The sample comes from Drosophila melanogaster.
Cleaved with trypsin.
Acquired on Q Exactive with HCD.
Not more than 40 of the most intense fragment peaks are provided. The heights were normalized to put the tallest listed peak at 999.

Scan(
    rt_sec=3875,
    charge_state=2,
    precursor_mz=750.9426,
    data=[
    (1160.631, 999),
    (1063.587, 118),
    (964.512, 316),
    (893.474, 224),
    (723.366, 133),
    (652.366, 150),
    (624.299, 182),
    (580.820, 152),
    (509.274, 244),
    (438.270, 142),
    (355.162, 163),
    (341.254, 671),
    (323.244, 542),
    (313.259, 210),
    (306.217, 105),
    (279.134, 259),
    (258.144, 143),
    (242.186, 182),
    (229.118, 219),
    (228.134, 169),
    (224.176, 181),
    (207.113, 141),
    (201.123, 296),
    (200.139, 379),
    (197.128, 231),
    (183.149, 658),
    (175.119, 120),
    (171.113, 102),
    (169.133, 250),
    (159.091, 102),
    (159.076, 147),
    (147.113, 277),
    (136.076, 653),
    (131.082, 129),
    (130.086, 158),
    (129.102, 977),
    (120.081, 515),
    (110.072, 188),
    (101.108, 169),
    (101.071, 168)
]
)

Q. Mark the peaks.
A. 101.07 [imm Q], 101.11 [a1], 120.08 [imm F], 129.10 [y1-H2O], 130.09 [y1-NH3], 147.11 [y1], 169.13 [internal-VP-CO], 171.11 [internal-VA], 197.13 [internal-VP], 224.18 [b2-H2O], 228.13 [internal-VAG], 242.19 [b2], 258.14 [y2-NH3], 313.26 [a3], 323.24 [b3-H2O], 341.25 [b3], 438.27 [internal-PVAGL], 509.27 [y4], 580.82 [y11^2+], 624.30 [y5], 723.37 [y6], 893.47 [y8], 964.51 [y9], 1063.59 [y10], 1160.63 [y11]

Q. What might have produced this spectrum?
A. KLVPVAGLVDSFQK
Confidence: very strong

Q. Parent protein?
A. ATP synthase subunit d, mitochondrial (ATPsynD, Q24251), residues 59 to 72.

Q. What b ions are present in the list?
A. b2 and b3.

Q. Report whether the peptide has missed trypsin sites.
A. Count: 1. Location: after K1.